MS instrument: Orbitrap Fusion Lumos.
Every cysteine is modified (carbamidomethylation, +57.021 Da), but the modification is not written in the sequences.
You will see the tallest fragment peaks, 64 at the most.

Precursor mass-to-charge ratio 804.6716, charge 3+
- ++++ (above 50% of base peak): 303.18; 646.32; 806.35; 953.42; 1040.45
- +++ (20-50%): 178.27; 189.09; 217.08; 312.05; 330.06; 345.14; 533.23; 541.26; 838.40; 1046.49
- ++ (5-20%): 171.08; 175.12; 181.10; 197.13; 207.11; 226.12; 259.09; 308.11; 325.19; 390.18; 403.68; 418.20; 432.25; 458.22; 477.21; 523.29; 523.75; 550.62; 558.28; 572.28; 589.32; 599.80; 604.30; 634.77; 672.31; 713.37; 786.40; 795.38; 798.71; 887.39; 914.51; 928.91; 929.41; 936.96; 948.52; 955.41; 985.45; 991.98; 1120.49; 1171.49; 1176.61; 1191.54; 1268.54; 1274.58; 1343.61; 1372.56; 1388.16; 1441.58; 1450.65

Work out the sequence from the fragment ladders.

The uncharged mass of the precursor at m/z 804.6716 (3+) is 2410.993 Da.

Take water plus a proton (19.018) as the start and read the y series from the C-terminus:
y1 175.12: +156.10 = R
y2 303.18: +128.06 = Q
y3 418.20: +115.02 = D
y4 533.23: +115.03 = D
y5 646.32: +113.09 = L/I
y6 806.35: +160.03 = C(+57.02)
y7 953.42: +147.07 = F
y8 1040.45: +87.03 = S
y9 1171.49: +131.04 = M
y10 1268.54: +97.05 = P
Final y -> MH+: 1143.46 = a stretch that the mass alone does not identify

b series, read from the N-terminus, beginning at a proton (1.007):
b2 217.08: +216.07 = a gap, perhaps D + T, or E + S
b3 345.14: +128.06 = Q
b4 458.22: +113.08 = L/I
b(n) 1372.56: +914.34 = a stretch that the mass alone does not identify

Given the precursor mass, the b ion at 458.22 and the y ion at 1268.54 break bonds that are 686.25 apart: a stretch that the mass alone does not identify

What the steps support is [gap 216.07]QL[gap 686.25]PMSFCLDDQR; they leave the rest open. Mass does not tell L from I, so L stands for either.

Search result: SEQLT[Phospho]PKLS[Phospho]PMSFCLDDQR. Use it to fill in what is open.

216.07 = SE (calculated 216.075)
686.25 = T[Phospho]PKLS[Phospho] (calculated 686.244)
Calculated mass 2410.994 Da; observed 2410.993 Da.

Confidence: confident
Interpreted peaks: 175.12 [y(1) +R]; 303.18 [y(2) +Q]; 418.20 [y(3) +D]; 533.23 [y(4) +D]; 646.32 [y(5) +L]; 806.35 [y(6) +C]; 403.68 [y(6)(2+)]; 953.42 [y(7) +F]; 477.21 [y(7)(2+)]; 1040.45 [y(8) +S]; 1171.49 [y(9) +M]; 1268.54 [y(10) +P]; 634.77 [y(10)(2+)]; 887.39 [y(14)(2+)]; 217.08 [b(2) +SE]; 345.14 [b(3) +Q]; 458.22 [b(4) +L]; 1372.56 [b(11)]; 1450.65 [y(12)-H3PO4]; 838.40 [y(14)-H3PO4(2+)]; 928.91 [y(15)-H3PO4(2+)]; 985.45 [y(16)-H3PO4(2+)]; 541.26 [b(5)-H3PO4]; 1046.49 [b(9)-H3PO4]; 523.75 [b(9)-H3PO4(2+)]; 572.28 [b(10)-H3PO4(2+)]; 1274.58 [b(11)-H3PO4]; 1441.58 [b(12)-H2O]; 189.09 [a(2)]; 308.11 [FC internal]; 929.41 [y(15)-H3PO4(2+) 13C]